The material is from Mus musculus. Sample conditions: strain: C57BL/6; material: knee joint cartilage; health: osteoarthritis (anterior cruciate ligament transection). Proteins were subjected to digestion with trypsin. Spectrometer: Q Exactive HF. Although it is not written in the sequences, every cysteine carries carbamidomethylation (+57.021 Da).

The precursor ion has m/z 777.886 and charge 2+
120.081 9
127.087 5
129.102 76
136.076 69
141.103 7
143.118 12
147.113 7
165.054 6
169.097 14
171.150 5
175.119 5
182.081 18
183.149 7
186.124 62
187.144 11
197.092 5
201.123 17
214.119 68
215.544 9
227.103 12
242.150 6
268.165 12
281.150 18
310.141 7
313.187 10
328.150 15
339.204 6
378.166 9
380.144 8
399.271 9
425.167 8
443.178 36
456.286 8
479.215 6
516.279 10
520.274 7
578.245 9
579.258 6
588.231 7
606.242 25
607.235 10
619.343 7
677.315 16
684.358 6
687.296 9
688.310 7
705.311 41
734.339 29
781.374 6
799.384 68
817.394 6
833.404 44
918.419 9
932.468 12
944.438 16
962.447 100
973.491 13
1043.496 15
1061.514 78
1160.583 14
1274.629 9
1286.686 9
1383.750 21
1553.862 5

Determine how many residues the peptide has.
13 amino acid residues.

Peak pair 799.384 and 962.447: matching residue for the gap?
Peak-to-peak difference 163.063; matches tyrosine (Y), residue mass 163.063.

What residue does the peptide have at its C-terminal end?
That is tyrosine (Y).

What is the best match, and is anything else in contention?
DLKPETDYVVNVY
Est. probability: 99%

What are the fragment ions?
imm Y at 136.076; y1 at 182.081; a2 at 201.123; y2 at 281.150; internal-PET-H2O at 310.141; internal-VVN at 313.187; internal-PET at 328.150; b3-H2O at 339.204; y3-NH3 at 378.166; internal-TDY at 380.144; internal-PETD at 443.178; internal-TDYV at 479.215; internal-PETDY at 606.242; b6 at 684.358; internal-PETDYV at 705.311; b7-H2O at 781.374; b7 at 799.384; b8-H2O at 944.438; b8 at 962.447; b9-H2O at 1043.496; b9 at 1061.514; b10 at 1160.583; b11 at 1274.629

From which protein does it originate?
Collagen alpha-1(XII) chain (Col12a1, Q60847), residues 1443 to 1455.